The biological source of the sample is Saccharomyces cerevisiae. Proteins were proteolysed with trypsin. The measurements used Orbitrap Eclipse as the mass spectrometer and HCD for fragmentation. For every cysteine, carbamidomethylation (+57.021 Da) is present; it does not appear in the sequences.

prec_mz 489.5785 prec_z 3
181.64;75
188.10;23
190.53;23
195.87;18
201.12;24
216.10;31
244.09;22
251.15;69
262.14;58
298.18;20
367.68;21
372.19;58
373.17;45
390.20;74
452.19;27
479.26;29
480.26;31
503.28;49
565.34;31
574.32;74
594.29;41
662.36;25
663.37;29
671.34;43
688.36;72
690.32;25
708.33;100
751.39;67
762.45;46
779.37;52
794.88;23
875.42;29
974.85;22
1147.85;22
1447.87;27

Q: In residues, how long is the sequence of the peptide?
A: It contains 13 residues.

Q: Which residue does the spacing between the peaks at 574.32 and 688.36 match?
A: Subtraction gives 114.04, which matches the residue mass of asparagine (N) (114.04).

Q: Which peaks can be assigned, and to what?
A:
262.14  y2 +DK
390.20  y3 +Q
503.28  y4 +I
574.32  y5 +A
688.36  y6 +N
251.15  b2 +IH
479.26  b4 +LD
594.29  b5 +D
708.33  b6 +N
779.37  b7 +A
372.19  y3-H2O
373.17  y3-NH3
671.34  y6-NH3
690.32  b6-H2O
216.10  int(QD-CO)
244.09  int(QD)

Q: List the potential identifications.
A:
#1 IHLDDNANAIQDK	almost certain, 99%

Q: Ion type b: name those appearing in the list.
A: b2, b4, b5, b6 and b7.

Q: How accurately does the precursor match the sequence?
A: By calculation the m/z is 489.5793, which means an error of -1.7 ppm.

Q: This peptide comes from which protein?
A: Repressible alkaline phosphatase (PHO8, P11491), residues 454 to 466.

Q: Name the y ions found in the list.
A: y2, y3, y4, y5 and y6.